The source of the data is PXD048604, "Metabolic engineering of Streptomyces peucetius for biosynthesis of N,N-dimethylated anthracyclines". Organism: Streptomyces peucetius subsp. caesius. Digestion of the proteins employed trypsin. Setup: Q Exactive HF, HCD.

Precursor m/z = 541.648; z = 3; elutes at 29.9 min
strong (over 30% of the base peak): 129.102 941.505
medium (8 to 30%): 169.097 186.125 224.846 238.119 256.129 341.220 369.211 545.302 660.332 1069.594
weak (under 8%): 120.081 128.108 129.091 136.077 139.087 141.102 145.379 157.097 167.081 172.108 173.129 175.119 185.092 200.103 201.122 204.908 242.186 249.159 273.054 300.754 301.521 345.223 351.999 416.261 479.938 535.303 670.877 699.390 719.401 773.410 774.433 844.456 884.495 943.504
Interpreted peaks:
175.12  y1
345.22  y3
416.26  y4
545.30  y5
660.33  y6
773.41  y7
844.46  y8
941.51  y9
1069.59  y10
535.30  y10++
670.88  y13++
719.40  y14++
479.94  y14+++
186.13  b2
169.10  b2-NH3
238.12  int(PSA-H2O)
256.13  int(PSA)
369.21  int(PSAL)
Match: GKPSALKPAIDEAVAR
Certainty: secure
Modifications: none; Molecular formula: C71H123N21O22; Monoisotopic mass: 1621.9152 Da; Share of listed intensity explained: 50%; Bond coverage: 11 of 15; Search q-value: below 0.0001; Order not shown by the fragments: G1-K2, S4-L6, V14-A15